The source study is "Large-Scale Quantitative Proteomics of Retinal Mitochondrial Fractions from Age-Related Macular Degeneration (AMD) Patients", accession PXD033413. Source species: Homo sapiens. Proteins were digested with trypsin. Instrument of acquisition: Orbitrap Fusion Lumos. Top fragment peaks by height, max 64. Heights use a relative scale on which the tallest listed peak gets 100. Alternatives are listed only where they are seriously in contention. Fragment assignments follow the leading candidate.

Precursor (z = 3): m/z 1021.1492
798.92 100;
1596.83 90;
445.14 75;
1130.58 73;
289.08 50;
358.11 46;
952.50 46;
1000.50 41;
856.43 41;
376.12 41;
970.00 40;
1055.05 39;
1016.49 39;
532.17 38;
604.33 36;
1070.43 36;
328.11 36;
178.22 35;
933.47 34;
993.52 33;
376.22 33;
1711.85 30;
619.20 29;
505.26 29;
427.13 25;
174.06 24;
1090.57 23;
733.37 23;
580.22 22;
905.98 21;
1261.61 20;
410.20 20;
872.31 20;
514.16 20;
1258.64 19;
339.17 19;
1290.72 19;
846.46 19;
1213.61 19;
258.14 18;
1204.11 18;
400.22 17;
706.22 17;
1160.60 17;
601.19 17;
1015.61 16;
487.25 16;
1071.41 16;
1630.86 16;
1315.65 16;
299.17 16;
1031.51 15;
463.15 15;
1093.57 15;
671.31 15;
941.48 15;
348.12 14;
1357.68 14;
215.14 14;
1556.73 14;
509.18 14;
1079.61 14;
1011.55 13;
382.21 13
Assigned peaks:
y3 +TQK: 376.22
y4 +E: 505.26
y5 +V: 604.33
y6 +E: 733.37
y7 +I: 846.46
y8 +F: 993.52
y9 +H: 1130.58
y10 +Q: 1258.64
y13 +PQL: 1596.83
y13^2+: 798.92
y14 +D: 1711.85
y14^2+: 856.43
y15^2+ +V: 905.98
y16^2+ +A: 941.48
y17^2+ +G: 970.00
y19^2+ +GL: 1055.05
y20^2+ +A: 1090.57
b1 +(ac)-M: 174.06
b2 +D: 289.08
b3 +S: 376.12
b4 +S: 463.15
y2-NH3: 258.14
y4-H2O: 487.25
y22-H2O^2+: 1160.60
y23-H2O^2+: 1204.11
b3-H2O: 358.11
b4-H2O: 445.14
b5-H2O: 532.17
b6-H2O: 619.20
b7-H2O: 706.22
a3: 348.12
internal AGLG: 299.17
Possible peptides:
#1 (ac)-MDSSSSSSAAGLGAVDPQLQHFIEVETQK | confident, 99%
Modified residues: acetylation on the N-terminus | Theoretical neutral mass: 3060.4346 Da | Bond coverage: 19 of 28 | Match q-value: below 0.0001 | From protein: Mitochondrial import inner membrane translocase subunit Tim8 A (TIMM8A, O60220) | Protein positions: 1-29 | Taxon: Homo sapiens